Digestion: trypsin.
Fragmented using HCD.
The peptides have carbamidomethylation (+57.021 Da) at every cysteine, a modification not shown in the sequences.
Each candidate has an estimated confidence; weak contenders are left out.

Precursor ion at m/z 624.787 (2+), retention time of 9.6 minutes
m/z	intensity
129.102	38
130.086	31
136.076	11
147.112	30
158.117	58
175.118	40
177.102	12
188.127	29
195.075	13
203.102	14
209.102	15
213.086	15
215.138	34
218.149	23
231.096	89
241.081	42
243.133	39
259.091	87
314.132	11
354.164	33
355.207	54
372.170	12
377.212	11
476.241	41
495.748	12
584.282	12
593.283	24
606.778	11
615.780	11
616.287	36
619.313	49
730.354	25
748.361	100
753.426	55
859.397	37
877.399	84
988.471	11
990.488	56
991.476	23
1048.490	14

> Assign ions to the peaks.
ion	m/z
y1 +K	147.112
y2 +A	218.149
y3 +H	355.207
y5 +TY	619.313
y6 +Q(deam)	748.361
y7 +E	877.399
y8 +L	990.488
y8^2	495.748
b2 +EE	259.091
b3 +L	372.170
y1-H2O	129.102
y1-NH3	130.086
y6-H2O	730.354
y7-H2O	859.397
b2-H2O	241.081
b3-H2O	354.164
a2	231.096
prec-H2O^2	615.780
prec-NH3^2	616.287
internal HA	209.102
internal EL-CO	215.138
internal EL	243.133
Imm-Y	136.076

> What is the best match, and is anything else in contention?
1. EELEQ(deam)TYHAK (almost certain)

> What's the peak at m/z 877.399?
m/z 877.399 is due to y7, that is, the last 7 residues (EQTYHAK), charge 1+.

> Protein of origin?
Lamin-B1 (LMNB1, P20700), residues 262 to 271.

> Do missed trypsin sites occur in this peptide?
No, none.

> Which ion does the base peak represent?
m/z 748.361, ion y6, the last 6 residues (QTYHAK), charge 1+.